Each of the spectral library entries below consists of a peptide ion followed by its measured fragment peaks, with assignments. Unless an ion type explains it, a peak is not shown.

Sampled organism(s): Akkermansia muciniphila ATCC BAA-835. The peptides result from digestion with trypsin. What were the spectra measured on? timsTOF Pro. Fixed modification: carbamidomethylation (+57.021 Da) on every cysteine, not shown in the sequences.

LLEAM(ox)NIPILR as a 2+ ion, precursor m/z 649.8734
199.183 154 a2
227.174 68 b2
427.260 107 b4
472.275 66 y8 2+
498.338 999 y4
593.330 86 y10 2+
611.423 94 y5
725.464 191 y6
801.419 224 b7
872.497 174 y7
879.537 154 y8-CH4SO
943.527 170 y8
1072.568 94 y9
1298.749 666 precursor
Probability correct: 90%

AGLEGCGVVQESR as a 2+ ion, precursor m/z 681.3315
242.151 31 b3
243.134 11 int(LE)
262.151 30 y2
300.155 16 int(GLE)
343.198 35 a4
371.192 69 b4
391.193 63 y3
400.217 16 a5
428.213 28 b5
519.251 187 y4
560.252 50 a6
570.233 13 b6-H2O
588.242 42 b6
618.319 259 y5
627.252 10 b7-H2O
645.263 22 b7
716.337 30 a8
717.386 58 y6
726.319 18 b8-H2O
744.333 87 b8
774.408 266 y7
843.401 50 b9
934.439 134 y8
971.458 18 b10
991.460 324 y9
1102.491 28 y10-H2O
1120.504 185 y10
1215.576 13 y11-H2O
1233.586 73 y11
1290.605 44 y12
1361.647 999 precursor
Probability correct: 90%

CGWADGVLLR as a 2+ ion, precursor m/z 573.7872
218.061 35 b2
244.106 28 int(GW)
288.201 38 y2
343.159 11 int(ADGV)
376.143 122 a3
386.129 10 b3-H2O
401.286 137 y3
404.138 251 b3
465.265 22 y8 2+
475.174 72 b4
500.354 15 y4
557.375 438 y5
590.199 45 b5
629.211 11 b6-H2O
654.388 26 y6-H2O
672.402 565 y6
725.421 39 y7-H2O
743.438 999 y7
859.362 12 b8
912.491 57 y8-NH3
929.521 45 y8
986.535 109 y9
1146.567 272 precursor
Probability correct: 99%